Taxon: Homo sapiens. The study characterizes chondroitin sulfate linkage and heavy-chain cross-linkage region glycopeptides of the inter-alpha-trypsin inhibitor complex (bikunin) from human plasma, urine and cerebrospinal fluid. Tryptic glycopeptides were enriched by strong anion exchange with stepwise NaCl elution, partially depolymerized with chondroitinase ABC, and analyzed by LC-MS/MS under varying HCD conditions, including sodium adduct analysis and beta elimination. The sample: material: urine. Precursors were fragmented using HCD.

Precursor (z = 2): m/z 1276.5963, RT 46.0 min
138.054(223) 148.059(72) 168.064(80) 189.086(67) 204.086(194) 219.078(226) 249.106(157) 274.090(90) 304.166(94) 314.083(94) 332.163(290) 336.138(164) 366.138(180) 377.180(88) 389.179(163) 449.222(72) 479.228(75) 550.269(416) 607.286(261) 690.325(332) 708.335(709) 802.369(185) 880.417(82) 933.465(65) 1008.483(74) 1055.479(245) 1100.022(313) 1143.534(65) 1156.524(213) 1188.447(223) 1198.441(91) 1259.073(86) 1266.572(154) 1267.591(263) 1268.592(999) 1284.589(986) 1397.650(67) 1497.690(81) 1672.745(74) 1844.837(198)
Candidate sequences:
- M(ox)ALFQTPSYTQPYQGSSVTLSTE 0.99
Modified residues: oxidation on M1; Calculated mass: 2551.1788 Da; Intensity explained: 77%; Bonds covered: 15 of 22; Source protein: Uromodulin (UMOD, P07911); Observed mass: 2551.178 Da
Marked peaks:
- y1, 148.06
- internal ST, 189.09
- b2, 219.08
- y2, 249.11
- a3, 304.17
- b3, 332.16
- y3, 336.14
- internal FQT, 377.18
- internal QPY, 389.18
- y4, 449.22
- b4, 479.23
- y5, 550.27
- b5, 607.29
- b6-H2O, 690.33
- b6, 708.34
- y9, 880.42
- y10, 1008.48
- b9, 1055.48
- b10, 1156.52
- b11-H2O, 1266.57
- p-H2O++, 1267.59
- y12, 1268.59
- b11, 1284.59
- y14, 1497.69
- b14, 1672.75
- y17, 1844.84